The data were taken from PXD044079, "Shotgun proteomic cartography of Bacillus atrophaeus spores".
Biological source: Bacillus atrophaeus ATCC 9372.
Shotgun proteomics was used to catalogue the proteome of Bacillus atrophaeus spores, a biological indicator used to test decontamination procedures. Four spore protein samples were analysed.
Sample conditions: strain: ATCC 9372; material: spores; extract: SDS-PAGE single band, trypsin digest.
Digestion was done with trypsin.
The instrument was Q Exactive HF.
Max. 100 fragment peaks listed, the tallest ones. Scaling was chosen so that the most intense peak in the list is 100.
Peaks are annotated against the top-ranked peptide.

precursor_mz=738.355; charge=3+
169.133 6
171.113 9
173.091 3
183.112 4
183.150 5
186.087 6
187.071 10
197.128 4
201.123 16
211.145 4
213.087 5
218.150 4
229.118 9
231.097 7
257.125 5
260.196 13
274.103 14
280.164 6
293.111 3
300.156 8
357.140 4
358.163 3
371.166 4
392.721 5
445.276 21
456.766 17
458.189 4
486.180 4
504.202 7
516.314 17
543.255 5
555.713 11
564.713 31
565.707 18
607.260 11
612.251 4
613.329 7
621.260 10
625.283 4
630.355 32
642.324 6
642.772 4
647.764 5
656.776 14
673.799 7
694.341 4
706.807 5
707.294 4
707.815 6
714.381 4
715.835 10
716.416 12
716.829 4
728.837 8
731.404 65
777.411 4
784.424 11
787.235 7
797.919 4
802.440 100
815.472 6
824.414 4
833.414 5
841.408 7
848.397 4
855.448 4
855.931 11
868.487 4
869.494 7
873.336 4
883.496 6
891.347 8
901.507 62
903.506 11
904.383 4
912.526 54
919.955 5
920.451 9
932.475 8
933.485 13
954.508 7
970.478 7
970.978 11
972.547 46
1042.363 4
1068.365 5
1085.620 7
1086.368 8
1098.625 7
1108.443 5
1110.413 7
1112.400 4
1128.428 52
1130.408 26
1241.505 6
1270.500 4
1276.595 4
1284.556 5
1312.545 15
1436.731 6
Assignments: 802.440: y_8, 731.404: y_7, 901.507: y_9, 1128.428: b_11, 972.547: y_10, 630.355: y_6, 445.276: y_4, 516.314: y_5, 1312.545: b_13, 274.103: b_3, 260.196: y_2, 970.978: y_19^2 isotope, 784.424: y_8-18, 187.071: int(GE), 920.451: y_18^2 isotope, 171.113: int(AV), 231.097: int(ET), 1110.413: b_11-18, 970.478: y_19^2, 1085.620: y_11, 613.329: y_6-17, 883.496: y_9-18, 1241.505: b_12, 186.087: int(NA), 392.721: y_8-18^2, 257.125: int(AGQ), 919.955: y_18^2, 213.087: int(ET-18), 1284.556: a_13, 486.180: b_5-18, 797.919: y_16^2, 714.381: y_7-17, 357.140: b_4-18, 371.166: int(NAGQ), 173.091: int(AT)
Top hit: SGETEDSTIADIAVATNAGQIK + a sodium ion in place of a proton (+21.982 Da) (site open) 90%
Protein match: Enolase (eno, A0ABN3ZFQ3)
Position in protein: 369-390
Taxon: Bacillus atrophaeus
Observed mass: 2212.043 Da